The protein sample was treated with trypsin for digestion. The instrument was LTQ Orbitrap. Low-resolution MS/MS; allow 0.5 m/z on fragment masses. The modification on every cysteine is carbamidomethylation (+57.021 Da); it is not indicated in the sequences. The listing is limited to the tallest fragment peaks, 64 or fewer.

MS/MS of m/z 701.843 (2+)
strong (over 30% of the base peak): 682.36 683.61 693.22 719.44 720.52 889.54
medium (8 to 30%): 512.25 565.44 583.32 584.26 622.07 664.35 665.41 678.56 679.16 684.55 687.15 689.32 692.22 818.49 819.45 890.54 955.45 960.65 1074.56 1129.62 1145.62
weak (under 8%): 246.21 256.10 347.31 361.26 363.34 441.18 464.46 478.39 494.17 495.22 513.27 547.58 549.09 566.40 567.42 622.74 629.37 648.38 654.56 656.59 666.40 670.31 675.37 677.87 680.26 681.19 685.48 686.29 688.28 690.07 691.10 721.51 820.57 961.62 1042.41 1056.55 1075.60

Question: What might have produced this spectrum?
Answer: CISSPHFQVAEK
Certainty: 98%

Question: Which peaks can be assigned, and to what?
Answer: 246.21 a2, 256.10 b2-H2O, 347.31 y3, 478.39 y8++, 565.44 y10++, 622.07 y11++, 664.35 b6-H2O, 682.36 b6, 693.22 precursor-H2O++, 955.45 y8, 1056.55 b9, 1129.62 y10

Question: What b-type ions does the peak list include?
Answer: b6 and b9.